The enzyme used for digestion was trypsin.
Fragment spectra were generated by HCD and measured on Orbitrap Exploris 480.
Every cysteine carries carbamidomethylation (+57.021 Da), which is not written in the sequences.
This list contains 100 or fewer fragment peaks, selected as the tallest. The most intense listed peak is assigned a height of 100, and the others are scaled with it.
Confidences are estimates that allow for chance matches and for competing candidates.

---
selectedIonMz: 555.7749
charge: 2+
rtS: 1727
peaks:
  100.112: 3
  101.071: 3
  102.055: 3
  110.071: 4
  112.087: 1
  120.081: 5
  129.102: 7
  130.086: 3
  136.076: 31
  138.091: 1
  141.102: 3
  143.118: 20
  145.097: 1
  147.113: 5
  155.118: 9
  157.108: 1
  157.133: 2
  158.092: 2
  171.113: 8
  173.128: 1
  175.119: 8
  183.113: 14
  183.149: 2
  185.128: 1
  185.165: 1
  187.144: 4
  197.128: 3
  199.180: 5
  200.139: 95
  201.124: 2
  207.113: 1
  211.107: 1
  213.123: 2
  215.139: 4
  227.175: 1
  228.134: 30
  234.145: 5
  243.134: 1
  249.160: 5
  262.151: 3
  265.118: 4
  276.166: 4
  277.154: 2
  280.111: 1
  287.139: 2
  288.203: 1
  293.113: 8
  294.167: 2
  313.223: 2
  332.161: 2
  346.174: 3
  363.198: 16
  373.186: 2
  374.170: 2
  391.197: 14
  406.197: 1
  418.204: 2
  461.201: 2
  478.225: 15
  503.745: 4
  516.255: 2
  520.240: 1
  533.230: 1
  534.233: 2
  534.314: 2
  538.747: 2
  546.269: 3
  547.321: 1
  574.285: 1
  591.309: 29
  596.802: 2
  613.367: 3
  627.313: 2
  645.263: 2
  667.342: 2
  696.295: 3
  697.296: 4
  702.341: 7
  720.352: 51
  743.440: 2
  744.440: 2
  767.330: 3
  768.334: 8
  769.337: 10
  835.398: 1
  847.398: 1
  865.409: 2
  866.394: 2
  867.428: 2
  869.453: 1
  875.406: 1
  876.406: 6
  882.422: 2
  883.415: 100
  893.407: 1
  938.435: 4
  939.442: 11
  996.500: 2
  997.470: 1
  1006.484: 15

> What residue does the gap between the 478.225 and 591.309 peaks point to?
It works out to 113.084, which fits leucine or isoleucine (L/I) (residue mass 113.084).

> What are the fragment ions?
175.12 is y1 +R | 262.15 is y2 +S | 363.20 is y3 +T | 478.23 is y4 +D | 591.31 is y5 +I | 720.35 is y6 +E | 883.42 is y7 +Y | 996.50 is y8 +L | 228.13 is b2 +NL | 391.20 is b3 +Y | 520.24 is b4 +E | 157.11 is y1-H2O | 158.09 is y1-NH3 | 346.17 is y3-NH3 | 461.20 is y4-NH3 | 574.29 is y5-NH3 | 702.34 is y6-H2O | 865.41 is y7-H2O | 866.39 is y7-NH3 | 211.11 is b2-NH3 | 373.19 is b3-H2O | 374.17 is b3-NH3 | 200.14 is a2 | 215.14 is internal EI-CO | 243.13 is internal EI | 249.16 is internal LY-CO | 265.12 is internal YE-CO | 277.15 is internal LY | 293.11 is internal YE | 406.20 is internal LYE | 102.06 is Imm-E | 112.09 is Imm-R-NH3 | 136.08 is Imm-Y

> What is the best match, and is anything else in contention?
  NLYEIDTSR, probability 0.99

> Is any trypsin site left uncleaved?
There are none.